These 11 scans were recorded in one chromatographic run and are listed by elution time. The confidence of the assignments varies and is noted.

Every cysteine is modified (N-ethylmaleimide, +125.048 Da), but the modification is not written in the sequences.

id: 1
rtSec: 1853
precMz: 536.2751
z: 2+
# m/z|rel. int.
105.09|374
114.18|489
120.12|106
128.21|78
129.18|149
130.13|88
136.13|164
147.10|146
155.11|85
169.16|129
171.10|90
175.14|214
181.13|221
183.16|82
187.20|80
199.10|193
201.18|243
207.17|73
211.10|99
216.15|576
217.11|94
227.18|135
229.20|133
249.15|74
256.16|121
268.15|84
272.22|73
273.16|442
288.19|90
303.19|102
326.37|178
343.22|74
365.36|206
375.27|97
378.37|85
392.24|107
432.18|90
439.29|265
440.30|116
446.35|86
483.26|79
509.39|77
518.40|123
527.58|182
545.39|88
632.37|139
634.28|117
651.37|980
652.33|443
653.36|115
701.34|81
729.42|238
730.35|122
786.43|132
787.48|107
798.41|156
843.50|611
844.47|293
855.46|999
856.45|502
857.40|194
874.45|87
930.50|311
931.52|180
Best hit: AGSPQLDDIR (confidence 40%)
Interpreted peaks: {"129.18": "b2", "175.14": "y1", "216.15": "b3", "288.19": "y2", "518.40": "y4", "527.58": "precursor-H2O^2+", "651.37": "b7-H2O", "652.33": "b7-H2O isotope", "856.45": "y7", "857.40": "y7 isotope"}

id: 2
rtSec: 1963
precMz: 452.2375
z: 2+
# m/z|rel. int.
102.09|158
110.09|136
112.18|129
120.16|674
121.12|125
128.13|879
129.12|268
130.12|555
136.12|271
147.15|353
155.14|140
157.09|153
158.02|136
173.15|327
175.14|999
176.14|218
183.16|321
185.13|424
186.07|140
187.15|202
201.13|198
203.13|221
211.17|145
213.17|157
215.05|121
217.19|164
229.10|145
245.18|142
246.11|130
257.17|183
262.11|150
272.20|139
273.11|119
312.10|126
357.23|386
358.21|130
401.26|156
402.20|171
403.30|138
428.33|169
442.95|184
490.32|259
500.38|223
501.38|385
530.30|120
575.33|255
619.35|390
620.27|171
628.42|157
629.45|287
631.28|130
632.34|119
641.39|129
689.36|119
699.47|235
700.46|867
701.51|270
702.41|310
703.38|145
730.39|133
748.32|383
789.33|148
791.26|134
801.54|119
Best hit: no confident match

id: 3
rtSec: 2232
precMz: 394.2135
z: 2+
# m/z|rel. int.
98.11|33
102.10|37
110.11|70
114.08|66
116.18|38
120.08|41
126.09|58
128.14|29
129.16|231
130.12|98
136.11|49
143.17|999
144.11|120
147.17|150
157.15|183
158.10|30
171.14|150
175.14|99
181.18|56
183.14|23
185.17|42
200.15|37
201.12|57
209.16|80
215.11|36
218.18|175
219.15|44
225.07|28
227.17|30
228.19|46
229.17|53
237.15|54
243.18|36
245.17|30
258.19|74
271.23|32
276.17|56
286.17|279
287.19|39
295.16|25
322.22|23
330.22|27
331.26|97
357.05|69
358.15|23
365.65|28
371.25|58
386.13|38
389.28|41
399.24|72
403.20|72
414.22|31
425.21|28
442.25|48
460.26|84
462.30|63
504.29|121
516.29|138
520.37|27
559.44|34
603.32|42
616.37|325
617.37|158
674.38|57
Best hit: [Acetyl]-AAVDLEK (confidence 95%)
Chemical formula: C34H58N8O13 | Matched intensity: 21% | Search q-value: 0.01
Interpreted peaks: {"114.08": "b1", "129.16": "y1-H2O", "147.17": "y1", "157.15": "a2", "185.17": "b2", "258.19": "y2-H2O", "276.17": "y2", "389.28": "y3", "399.24": "b4", "504.29": "y4", "603.32": "y5", "674.38": "y6"}

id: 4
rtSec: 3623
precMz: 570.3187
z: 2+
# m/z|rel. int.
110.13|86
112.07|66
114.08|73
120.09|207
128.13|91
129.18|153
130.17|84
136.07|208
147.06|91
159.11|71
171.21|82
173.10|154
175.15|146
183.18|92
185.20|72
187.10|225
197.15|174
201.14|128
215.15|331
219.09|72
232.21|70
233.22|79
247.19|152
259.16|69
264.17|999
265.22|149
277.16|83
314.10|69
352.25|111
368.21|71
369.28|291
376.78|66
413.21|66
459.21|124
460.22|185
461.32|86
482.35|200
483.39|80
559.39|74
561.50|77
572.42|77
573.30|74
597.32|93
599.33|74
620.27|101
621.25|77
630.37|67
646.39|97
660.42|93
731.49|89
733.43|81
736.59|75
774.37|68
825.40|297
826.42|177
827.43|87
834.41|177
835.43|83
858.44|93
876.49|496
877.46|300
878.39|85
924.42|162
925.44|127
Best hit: no confident match

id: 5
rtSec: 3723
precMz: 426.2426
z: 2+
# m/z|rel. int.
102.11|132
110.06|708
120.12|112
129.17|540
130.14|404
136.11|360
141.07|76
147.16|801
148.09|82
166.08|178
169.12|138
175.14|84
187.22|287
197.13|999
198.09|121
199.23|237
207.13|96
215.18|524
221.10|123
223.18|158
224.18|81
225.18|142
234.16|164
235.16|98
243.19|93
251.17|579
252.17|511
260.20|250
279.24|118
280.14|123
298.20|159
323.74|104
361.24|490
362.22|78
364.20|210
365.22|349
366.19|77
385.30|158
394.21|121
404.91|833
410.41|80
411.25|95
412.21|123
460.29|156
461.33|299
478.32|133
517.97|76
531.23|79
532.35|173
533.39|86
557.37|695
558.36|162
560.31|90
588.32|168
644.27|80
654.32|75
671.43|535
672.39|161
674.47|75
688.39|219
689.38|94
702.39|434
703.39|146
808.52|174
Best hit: unassigned

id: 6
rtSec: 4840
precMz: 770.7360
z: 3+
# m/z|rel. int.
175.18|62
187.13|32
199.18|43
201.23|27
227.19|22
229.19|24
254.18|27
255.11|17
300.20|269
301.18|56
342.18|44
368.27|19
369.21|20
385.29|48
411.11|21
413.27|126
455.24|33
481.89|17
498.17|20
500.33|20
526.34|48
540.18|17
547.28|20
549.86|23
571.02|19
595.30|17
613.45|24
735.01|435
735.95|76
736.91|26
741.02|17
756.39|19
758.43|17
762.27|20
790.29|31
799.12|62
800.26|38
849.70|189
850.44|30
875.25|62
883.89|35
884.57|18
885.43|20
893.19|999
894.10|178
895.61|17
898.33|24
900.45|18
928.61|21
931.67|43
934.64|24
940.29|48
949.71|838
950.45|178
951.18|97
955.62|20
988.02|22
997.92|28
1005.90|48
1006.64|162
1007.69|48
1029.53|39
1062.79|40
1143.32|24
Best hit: unassigned

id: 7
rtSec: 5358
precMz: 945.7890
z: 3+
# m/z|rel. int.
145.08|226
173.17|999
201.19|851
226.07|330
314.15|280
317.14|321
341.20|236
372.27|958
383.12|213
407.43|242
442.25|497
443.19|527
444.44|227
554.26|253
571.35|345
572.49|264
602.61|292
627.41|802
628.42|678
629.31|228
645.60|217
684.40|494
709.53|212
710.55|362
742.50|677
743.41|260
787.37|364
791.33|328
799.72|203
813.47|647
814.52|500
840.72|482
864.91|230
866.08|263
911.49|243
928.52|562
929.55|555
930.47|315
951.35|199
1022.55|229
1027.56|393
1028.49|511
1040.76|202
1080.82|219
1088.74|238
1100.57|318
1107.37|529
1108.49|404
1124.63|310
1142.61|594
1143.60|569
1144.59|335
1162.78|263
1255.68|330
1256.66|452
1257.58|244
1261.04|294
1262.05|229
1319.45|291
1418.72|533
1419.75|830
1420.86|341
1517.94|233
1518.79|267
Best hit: unidentified

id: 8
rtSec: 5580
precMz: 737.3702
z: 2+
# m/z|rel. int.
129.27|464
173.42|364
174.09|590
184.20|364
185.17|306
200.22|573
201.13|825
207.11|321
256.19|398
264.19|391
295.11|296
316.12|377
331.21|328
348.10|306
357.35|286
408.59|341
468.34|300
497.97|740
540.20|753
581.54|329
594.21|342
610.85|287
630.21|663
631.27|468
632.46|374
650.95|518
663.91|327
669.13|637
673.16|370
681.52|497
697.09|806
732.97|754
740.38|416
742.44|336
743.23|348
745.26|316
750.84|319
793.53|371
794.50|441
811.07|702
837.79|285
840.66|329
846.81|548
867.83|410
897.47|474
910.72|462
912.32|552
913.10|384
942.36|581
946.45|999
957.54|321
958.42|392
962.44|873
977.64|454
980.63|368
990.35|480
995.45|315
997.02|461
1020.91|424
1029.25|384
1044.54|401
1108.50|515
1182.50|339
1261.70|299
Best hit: no peptide assigned

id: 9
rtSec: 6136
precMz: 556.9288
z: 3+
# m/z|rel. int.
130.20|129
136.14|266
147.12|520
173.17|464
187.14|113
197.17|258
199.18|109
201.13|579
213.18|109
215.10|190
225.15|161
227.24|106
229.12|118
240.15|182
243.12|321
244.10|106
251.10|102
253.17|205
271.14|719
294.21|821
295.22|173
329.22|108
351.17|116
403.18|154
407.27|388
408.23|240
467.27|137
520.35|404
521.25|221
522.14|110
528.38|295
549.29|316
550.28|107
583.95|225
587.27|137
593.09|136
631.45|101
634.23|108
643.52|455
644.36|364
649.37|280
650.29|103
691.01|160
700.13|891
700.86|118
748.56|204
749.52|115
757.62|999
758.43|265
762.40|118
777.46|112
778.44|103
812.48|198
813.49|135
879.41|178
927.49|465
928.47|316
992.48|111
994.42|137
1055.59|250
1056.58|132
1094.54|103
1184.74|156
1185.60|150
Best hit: DGIPEDLDGNLEEPR (confidence 35%)
Interpreted peaks: {"173.17": "b2", "643.52": "y5", "757.62": "y6", "758.43": "y6 isotope", "777.46": "y14^2+"}

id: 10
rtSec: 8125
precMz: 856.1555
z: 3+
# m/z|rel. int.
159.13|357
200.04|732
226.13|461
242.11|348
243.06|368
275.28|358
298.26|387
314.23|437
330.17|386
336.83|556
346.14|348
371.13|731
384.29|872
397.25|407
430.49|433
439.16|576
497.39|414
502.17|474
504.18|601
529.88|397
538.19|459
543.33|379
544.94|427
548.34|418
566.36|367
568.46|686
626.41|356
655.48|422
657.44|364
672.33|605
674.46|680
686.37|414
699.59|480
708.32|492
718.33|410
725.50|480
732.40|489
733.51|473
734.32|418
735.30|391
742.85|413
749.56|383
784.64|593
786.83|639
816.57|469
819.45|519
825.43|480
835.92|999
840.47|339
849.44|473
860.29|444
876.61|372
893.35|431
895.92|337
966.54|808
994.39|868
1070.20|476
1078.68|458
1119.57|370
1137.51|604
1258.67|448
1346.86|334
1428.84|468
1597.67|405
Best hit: no reliable match

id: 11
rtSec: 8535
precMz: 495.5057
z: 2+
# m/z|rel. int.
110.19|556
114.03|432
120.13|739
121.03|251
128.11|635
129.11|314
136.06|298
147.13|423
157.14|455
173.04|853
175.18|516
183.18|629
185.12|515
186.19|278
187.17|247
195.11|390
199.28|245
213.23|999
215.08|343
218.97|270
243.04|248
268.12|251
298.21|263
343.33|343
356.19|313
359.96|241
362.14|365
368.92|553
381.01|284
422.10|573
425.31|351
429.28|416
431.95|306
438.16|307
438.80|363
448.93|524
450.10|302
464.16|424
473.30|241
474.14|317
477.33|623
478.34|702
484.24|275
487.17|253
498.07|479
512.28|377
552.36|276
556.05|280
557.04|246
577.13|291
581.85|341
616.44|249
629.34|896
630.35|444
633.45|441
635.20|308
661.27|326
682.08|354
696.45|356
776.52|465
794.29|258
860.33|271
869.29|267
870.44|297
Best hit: unidentified

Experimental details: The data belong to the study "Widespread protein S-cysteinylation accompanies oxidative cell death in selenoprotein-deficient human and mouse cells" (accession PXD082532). The study covers Homo sapiens and Mus musculus. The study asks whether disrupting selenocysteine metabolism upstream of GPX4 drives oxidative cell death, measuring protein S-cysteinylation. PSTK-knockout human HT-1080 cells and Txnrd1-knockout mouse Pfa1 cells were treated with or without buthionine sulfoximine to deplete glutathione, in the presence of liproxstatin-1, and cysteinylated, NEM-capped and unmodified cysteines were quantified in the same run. The enzyme used for digestion was trypsin. The fragmentation method was HCD, and the measurements were made on Orbitrap Fusion Lumos. Fragment masses are of low resolution, good to about 0.5 m/z.